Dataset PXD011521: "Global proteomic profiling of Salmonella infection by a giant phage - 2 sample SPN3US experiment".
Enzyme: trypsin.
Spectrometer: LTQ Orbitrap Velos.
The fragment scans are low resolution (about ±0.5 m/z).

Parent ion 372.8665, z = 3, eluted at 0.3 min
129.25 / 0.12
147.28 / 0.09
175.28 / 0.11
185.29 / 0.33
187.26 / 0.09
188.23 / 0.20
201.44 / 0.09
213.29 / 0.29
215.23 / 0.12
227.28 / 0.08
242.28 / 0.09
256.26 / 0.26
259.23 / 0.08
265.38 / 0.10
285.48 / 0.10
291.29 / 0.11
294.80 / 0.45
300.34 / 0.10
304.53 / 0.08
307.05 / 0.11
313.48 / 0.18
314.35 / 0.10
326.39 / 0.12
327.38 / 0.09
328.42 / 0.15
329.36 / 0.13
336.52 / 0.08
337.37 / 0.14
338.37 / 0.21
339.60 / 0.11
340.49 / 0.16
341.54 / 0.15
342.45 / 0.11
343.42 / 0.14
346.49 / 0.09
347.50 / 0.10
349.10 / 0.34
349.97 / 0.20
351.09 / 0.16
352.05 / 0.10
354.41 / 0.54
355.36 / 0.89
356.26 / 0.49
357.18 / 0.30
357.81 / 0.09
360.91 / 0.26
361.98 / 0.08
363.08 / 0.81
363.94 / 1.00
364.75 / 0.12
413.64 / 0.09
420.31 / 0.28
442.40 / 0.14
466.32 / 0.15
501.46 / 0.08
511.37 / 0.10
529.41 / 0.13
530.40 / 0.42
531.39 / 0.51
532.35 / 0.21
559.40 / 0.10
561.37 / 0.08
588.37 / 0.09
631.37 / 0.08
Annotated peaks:
ion	m/z
y1	147.28
b5^2	265.38
y3	291.29
y6^2	294.80
y7^2	338.37
b7^2	349.10
y4	420.31
b9^2 or b4	442.40
b5	529.41
y6	588.37
Interpretation: LNTLSPAEGSK
Confidence: high, 90%
Mods: none
Monoisotopic mass: 1115.5823 Da
Precursor error: -4.1 ppm
Bonds covered: 5 of 10
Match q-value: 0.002